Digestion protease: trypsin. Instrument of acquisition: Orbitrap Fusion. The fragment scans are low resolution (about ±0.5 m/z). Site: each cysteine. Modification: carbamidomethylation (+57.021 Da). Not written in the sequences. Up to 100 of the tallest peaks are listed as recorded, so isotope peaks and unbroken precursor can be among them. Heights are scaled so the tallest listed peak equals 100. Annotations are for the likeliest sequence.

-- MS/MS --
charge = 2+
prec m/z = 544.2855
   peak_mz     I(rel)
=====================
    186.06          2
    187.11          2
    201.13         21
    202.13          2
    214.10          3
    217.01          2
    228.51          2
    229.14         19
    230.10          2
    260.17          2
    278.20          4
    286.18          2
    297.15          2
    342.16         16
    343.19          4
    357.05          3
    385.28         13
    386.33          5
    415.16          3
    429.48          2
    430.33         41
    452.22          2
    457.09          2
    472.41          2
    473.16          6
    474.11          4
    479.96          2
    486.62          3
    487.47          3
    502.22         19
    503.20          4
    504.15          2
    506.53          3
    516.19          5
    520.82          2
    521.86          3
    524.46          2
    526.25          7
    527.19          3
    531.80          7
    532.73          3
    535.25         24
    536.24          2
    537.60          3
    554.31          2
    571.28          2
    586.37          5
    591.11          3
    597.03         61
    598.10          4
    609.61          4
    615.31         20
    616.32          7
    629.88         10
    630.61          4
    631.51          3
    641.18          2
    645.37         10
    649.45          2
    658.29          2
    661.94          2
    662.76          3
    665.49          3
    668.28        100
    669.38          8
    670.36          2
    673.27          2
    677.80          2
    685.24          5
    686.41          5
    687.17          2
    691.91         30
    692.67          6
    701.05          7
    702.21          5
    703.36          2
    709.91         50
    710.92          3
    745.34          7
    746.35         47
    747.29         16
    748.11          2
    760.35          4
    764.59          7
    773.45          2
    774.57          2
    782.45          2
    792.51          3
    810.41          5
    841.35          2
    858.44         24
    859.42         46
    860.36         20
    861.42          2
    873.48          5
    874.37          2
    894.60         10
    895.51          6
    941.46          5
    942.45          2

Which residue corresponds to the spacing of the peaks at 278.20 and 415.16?
Gap of 136.96 observed, consistent with residue mass 137.06 for histidine (H).

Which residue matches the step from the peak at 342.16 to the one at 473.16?
Observed difference: 131.00. Matching residue: methionine (M). Residue mass: 131.04.

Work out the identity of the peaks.
ion	m/z
y2	278.20
y3	415.16
y4	502.22
y5	615.31
y6	746.35
y7	859.42
y7++	430.33
b2	229.14
b3	342.16
b4	473.16
b5	586.37
b7	810.41
b8	941.46
a2	201.13
a6	645.37
precursor-H2O++	535.25
y4 M+1	503.20
y5 M+1	616.32
y6 M+1	747.29
y7 M+1	860.36
b8 M+1	942.45

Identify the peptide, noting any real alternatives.
DIIMLSHMK 99%

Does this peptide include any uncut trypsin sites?
Missed cleavages: none.